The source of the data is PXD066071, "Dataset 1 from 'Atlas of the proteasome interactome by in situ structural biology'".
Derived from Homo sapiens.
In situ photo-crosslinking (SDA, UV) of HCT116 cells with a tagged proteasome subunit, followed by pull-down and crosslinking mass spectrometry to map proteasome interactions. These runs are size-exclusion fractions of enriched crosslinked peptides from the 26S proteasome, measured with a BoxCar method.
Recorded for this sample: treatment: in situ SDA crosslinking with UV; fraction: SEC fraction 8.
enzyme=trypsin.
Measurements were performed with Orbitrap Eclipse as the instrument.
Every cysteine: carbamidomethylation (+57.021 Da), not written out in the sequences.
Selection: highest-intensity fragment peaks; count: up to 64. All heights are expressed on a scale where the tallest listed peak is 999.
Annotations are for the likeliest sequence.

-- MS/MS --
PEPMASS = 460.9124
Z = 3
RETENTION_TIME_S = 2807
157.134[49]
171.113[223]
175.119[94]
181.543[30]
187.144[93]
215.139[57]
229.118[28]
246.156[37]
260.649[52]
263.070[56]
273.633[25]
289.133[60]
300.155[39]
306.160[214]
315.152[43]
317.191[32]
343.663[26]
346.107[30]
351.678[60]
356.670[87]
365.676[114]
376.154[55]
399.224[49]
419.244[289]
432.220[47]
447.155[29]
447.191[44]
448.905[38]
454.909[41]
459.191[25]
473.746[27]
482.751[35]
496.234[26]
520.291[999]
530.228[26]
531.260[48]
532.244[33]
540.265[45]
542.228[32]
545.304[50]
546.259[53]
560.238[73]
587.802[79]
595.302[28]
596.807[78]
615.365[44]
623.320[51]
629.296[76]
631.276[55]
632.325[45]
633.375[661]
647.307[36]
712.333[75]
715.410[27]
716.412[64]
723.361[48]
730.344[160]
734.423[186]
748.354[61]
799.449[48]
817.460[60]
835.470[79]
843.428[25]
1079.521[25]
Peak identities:
171.113,b2
175.119,y1
187.144,TL-28 internal
215.139,TL internal
229.118,LD internal
260.649,y4^2
263.070,DM[Oxidation] internal
289.133,y2-17
300.155,ALD internal
306.160,y2
317.191,y5^2
376.154,LDM[Oxidation] internal
399.224,b4
419.244,y3
447.191,ALDM[Oxidation] internal
454.909,p-18^3
482.751,y8-18^2
520.291,y4
540.265,y9-18^2
546.259,b5
596.807,y10-18^2
615.365,y5-18
629.296,b6-18
632.325,y11-18^2
633.375,y5
647.307,b6
716.412,y6-18
730.344,b7-18
734.423,y6
748.354,b7
817.460,y7-18
835.470,y7
843.428,b8-18
1079.521,y9-18
Likeliest peptide: VALDM[Oxidation]TTLTIMR
Confidence: high
Other possibilities: n/a
Modifications: oxidation on M5
Molecular formula: C58H105N15O19S2
Share of listed intensity explained: 75%
Bond coverage: 9 of 11
Stretches of unproven order: V1-A2, L3-D4